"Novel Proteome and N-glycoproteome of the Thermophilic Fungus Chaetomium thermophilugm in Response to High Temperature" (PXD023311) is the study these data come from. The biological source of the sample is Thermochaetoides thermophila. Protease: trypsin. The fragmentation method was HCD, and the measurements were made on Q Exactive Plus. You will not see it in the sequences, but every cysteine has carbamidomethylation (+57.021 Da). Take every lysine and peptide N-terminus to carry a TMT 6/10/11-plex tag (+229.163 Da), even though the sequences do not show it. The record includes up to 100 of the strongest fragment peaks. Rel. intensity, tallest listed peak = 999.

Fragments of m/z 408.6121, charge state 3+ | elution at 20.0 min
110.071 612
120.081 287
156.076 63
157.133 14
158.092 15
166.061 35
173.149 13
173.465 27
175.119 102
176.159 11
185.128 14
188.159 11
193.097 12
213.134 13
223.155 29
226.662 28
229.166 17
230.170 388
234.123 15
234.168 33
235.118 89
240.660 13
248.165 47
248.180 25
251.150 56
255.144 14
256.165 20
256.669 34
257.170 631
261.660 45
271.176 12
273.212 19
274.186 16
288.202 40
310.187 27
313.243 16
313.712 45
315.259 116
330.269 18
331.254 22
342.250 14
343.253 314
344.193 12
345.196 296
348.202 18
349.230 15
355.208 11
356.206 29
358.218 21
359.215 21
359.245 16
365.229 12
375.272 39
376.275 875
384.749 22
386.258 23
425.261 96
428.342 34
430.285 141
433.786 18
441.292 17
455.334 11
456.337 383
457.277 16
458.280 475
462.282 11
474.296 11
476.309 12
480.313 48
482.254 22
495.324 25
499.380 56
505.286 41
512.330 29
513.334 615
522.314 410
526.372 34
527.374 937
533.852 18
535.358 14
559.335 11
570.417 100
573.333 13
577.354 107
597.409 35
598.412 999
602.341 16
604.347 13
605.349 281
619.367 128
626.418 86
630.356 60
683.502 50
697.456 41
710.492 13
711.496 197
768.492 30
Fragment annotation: 376.275 (y_1) | 513.334 (y_2) | 257.170 (y_2^2+) | 626.418 (y_3) | 313.712 (y_3^2+) | 697.456 (y_4) | 349.230 (y_4^2+) | 768.492 (y_5) | 384.749 (y_5^2+) | 441.292 (y_6^2+) | 343.253 (b_1) | 456.337 (b_2) | 527.374 (b_3) | 598.412 (b_4) | 711.496 (b_5) | 359.245 (y_1-NH3) | 495.324 (y_2-H2O) | 315.259 (a_1) | 428.342 (a_2) | 499.380 (a_3) | 570.417 (a_4) | 683.502 (a_5) | 157.133 (LA-CO internal) | 185.128 (LA internal) | 223.155 (IH-CO internal) | 251.150 (IH internal) | 256.165 (LAA internal) | 110.071 (immonium H) | 230.170 (intact tag)
Best match: ILAAIHK [probable] or IIAALHK [outside chance]
Modified residues: only the fixed ones | Calculated monoisotopic mass: 1222.8167 Da | Precursor mass error: -1.8 ppm | Explained intensity: 65% | Backbone bonds with an ion: 6 of 6 | Neutral mass: 1222.814 Da
Probably co-isolated: DLFPPHLR, charge 3, m/z 408.57; its peaks: 175.119 (y_1) | 288.202 (y_2) | 425.261 (y_3) | 458.280 (b_2) | 522.314 (y_4) | 605.349 (b_3) | 619.367 (y_5)